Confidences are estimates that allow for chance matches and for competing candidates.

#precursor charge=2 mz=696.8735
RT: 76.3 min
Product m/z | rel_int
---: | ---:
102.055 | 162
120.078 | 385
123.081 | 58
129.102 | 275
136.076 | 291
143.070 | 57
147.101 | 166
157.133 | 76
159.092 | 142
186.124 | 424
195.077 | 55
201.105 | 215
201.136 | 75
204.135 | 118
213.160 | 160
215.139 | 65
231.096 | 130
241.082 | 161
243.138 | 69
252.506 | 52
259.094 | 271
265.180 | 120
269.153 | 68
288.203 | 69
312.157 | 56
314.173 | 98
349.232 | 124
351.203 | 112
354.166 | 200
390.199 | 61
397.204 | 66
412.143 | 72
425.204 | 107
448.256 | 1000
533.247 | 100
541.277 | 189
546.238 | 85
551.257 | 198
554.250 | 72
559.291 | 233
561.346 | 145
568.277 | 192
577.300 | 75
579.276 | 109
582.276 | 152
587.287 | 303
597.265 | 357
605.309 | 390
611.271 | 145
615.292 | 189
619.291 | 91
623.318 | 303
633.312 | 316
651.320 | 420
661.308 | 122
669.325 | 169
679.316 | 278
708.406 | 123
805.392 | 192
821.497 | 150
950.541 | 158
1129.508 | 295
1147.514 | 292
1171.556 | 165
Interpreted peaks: 102.055 a1+, 120.078 Imm-F, 129.102 y1-H2O+, 186.124 y2-H2O+, 204.135 y2+, 231.096 a2+, 241.082 b2-H2O+, 259.094 b2+, 314.173 internal EIA, 351.203 y3+, 354.166 b3-H2O+, 425.204 b4-H2O+, 448.256 y4+, 554.250 b5-H2O+, 561.346 y5+, 708.406 y6+, 821.497 y7+, 950.541 y8+
Sequence: EEIAELFLPFGK 50%; EELAELFLPFGK 50%
Leucine and isoleucine cannot be told apart here.

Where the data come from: Protease for the digest: trypsin.